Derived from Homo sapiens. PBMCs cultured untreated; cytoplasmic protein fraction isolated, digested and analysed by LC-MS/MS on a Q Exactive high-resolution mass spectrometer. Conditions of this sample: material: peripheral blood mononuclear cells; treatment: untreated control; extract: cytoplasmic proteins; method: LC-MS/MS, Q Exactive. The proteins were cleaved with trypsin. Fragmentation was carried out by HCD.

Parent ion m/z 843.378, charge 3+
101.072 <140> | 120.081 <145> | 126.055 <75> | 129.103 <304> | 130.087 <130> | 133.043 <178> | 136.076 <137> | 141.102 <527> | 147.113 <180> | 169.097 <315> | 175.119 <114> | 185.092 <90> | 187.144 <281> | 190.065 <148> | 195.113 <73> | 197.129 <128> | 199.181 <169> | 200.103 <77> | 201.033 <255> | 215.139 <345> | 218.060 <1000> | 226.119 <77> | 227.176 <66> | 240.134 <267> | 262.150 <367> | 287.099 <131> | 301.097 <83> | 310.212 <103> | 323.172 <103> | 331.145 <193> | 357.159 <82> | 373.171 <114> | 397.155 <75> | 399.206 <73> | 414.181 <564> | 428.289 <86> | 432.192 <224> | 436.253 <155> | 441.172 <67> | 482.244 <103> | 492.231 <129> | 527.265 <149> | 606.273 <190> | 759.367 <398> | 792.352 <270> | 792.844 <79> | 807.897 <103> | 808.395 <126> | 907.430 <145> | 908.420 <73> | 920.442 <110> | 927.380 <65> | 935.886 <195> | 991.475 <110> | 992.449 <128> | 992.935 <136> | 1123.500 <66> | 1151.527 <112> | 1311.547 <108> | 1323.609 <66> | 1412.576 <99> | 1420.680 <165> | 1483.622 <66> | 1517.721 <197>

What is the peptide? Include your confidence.
GC(+57.02)ITIIGGGDTATC(+57.02)C(+57.02)AKWNTEDK
Certainty: confident, 99%

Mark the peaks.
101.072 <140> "?" | 120.081 <145> "?" | 126.055 <75> "?" | 129.103 <304> "y1-18" | 130.087 <130> "y1-17" | 133.043 <178> "Imm-C(cam)" | 136.076 <137> "?" | 141.102 <527> "?" | 147.113 <180> "y1" | 169.097 <315> "?" | 175.119 <114> "?" | 185.092 <90> "?" | 187.144 <281> "?" | 190.065 <148> "a2" | 195.113 <73> "?" | 197.129 <128> "?" | 199.181 <169> "?" | 200.103 <77> "?" | 201.033 <255> "?" | 215.139 <345> "?" | 218.060 <1000> "b2" | 226.119 <77> "?" | 227.176 <66> "?" | 240.134 <267> "?" | 262.150 <367> "?" | 287.099 <131> "internal GGGD" | 301.097 <83> "?" | 310.212 <103> "?" | 323.172 <103> "?" | 331.145 <193> "b3" | 357.159 <82> "?" | 373.171 <114> "y3-18" | 397.155 <75> "?" | 399.206 <73> "?" | 414.181 <564> "b4-18" | 428.289 <86> "?" | 432.192 <224> "b4" | 436.253 <155> "?" | 441.172 <67> "?" | 482.244 <103> "?" | 492.231 <129> "y4" | 527.265 <149> "b5-18" | 606.273 <190> "y5" | 759.367 <398> "?" | 792.352 <270> "y6" | 792.844 <79> "y13^2" | 807.897 <103> "?" | 808.395 <126> "?" | 907.430 <145> "?" | 908.420 <73> "?" | 920.442 <110> "y7" | 927.380 <65> "y17-17^2" | 935.886 <195> "y17^2" | 991.475 <110> "y8" | 992.449 <128> "?" | 992.935 <136> "?" | 1123.500 <66> "?" | 1151.527 <112> "y9" | 1311.547 <108> "y10" | 1323.609 <66> "?" | 1412.576 <99> "y11" | 1420.680 <165> "?" | 1483.622 <66> "y12" | 1517.721 <197> "?"

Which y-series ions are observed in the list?
y1, y4, y5, y6, y7, y8, y9, y10, y11, y12, y13 and y17.

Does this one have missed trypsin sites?
Number missed: 1, directly after K17.

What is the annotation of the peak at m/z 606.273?
The ion y5 accounts for m/z 606.273: the last 5 residues (NTEDK), charge 1+.

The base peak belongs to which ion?
At m/z 218.060 the ion is b2, which denotes the first 2 residues (GC), charge 1+.